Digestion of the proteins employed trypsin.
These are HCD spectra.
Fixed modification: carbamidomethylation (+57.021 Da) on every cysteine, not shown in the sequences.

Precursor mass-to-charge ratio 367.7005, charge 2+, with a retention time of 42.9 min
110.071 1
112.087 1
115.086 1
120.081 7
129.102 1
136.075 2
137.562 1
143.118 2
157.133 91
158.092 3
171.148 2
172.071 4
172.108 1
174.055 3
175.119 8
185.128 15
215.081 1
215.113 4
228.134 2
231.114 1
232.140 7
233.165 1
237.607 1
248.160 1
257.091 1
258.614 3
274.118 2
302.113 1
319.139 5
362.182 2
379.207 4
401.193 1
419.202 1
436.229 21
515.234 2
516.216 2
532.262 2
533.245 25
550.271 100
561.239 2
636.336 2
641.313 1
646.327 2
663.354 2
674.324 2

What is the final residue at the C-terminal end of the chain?
Arginine, symbol R.

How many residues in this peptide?
Number of residues: 7.

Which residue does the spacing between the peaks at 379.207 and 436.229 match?
The match is glycine (G): gap 57.022, residue mass 57.021.

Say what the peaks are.
m/z 175.119: y1 +R
m/z 232.140: y2 +G
m/z 379.207: y3 +F
m/z 436.229: y4 +G
m/z 550.271: y5 +N
m/z 663.354: y6 +I
m/z 185.128: b2 +AI
m/z 158.092: y1-NH3
m/z 215.113: y2-NH3
m/z 362.182: y3-NH3
m/z 419.202: y4-NH3
m/z 533.245: y5-NH3
m/z 646.327: y6-NH3
m/z 157.133: a2
m/z 172.071: internal NG
m/z 228.134: internal IN
m/z 319.139: internal NGF
m/z 112.087: imm R-NH3
m/z 120.081: imm F

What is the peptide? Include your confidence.
AINGFGR [almost certain]

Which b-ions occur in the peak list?
b2.

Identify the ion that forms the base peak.
The peak at m/z 550.271 is y5: the last 5 residues (NGFGR), charge 1+.

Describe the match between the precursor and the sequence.
Error -0.9 ppm vs. calculated m/z 367.7008.